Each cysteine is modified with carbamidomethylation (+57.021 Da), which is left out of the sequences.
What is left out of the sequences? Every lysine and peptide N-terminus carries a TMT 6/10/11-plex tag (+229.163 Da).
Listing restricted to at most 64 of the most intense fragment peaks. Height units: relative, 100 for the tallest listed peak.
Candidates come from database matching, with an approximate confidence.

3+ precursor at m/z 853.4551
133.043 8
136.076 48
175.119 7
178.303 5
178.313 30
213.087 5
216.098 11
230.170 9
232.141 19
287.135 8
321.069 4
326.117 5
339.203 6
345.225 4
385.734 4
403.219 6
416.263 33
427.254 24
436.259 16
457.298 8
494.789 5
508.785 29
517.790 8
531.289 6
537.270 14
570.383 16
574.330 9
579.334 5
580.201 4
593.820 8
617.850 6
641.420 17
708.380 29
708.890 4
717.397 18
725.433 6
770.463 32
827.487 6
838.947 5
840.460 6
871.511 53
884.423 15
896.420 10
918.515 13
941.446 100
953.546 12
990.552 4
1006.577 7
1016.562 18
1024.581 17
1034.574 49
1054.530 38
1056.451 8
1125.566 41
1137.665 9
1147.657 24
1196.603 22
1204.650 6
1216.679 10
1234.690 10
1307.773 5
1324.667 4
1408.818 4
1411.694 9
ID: VQLAETYLSQAALGD[-18.0106]ANADAIGR (80%); else VQLAETYLSQAALGDANAD[-18.0106]AIGR (5%)
Localization is not certain.
Measured neutral mass: 2557.343 Da
Ion assignments, taking the likeliest candidate:
133.043 8 n/a
136.076 48 imm(Y)
175.119 7 y1
178.303 5 n/a
178.313 30 n/a
213.087 5 n/a
216.098 11 internal-SQ
230.170 9 whole tag
232.141 19 y2
287.135 8 internal-SQA
321.069 4 n/a
326.117 5 n/a
339.203 6 n/a
345.225 4 y3
385.734 4 n/a
403.219 6 n/a
416.263 33 y4
427.254 24 n/a
436.259 16 n/a
457.298 8 b2
494.789 5 n/a
508.785 29 n/a
517.790 8 n/a
531.289 6 y5
537.270 14 n/a
570.383 16 b3
574.330 9 n/a
579.334 5 n/a
580.201 4 n/a
593.820 8 n/a
617.850 6 n/a
641.420 17 b4
708.380 29 n/a
708.890 4 n/a
717.397 18 n/a
725.433 6 n/a
770.463 32 b5
827.487 6 n/a
838.947 5 n/a
840.460 6 n/a
871.511 53 b6
884.423 15 y9
896.420 10 n/a
918.515 13 n/a
941.446 100 y10
953.546 12 n/a
990.552 4 n/a
1006.577 7 a7
1016.562 18 b7-H2O
1024.581 17 n/a
1034.574 49 b7
1054.530 38 y11
1056.451 8 n/a
1125.566 41 y12
1137.665 9 n/a
1147.657 24 b8
1196.603 22 y13
1204.650 6 n/a
1216.679 10 b9-H2O
1234.690 10 b9
1307.773 5 n/a
1324.667 4 y14
1408.818 4 n/a
1411.694 9 y15

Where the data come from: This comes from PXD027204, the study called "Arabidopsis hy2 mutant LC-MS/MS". Species: Arabidopsis thaliana. Peptides were produced with trypsin as the protease. How were the spectra acquired? On Orbitrap Fusion Lumos, using HCD.